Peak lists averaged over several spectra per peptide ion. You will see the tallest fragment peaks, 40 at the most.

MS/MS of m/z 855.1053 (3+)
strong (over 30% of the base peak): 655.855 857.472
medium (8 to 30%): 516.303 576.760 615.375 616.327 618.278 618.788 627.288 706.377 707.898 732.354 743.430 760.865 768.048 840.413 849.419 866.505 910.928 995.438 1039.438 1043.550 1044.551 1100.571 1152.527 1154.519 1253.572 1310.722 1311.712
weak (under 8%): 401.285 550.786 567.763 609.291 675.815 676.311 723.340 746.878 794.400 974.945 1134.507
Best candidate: MKPDFFDASITPLGWNQVDLLR (99%)
Modifications: none
Molecular formula: C118H179N29O33S
Calculated mass: 2562.2941 Da
Explained intensity: 76%
Backbone bonds with an ion: 11 of 21
Annotation: 401.29 y3, 516.30 y4, 615.38 y5, 743.43 y6, 857.47 y7, 1043.55 y8, 1100.57 y9, 550.79 y9(2+), 655.86 y11(2+), 706.38 y12(2+), 1039.44 b9, 1152.53 b10, 576.76 b10(2+), 1253.57 b11, 627.29 b11(2+), 675.82 b12(2+), 732.35 b13(2+), 760.87 b14(2+), 910.93 b16(2+), 974.95 b17(2+), 1134.51 b10-H2O, 567.76 b10-H2O(2+), 618.28 b11-H2O(2+), 723.34 b13-H2O(2+), 849.42 p-NH3(3+), 618.79 b11-H2O(2+)+i, 676.31 b12(2+)+i

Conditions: Organism of origin: Zea mays. Fragmentation method: CID.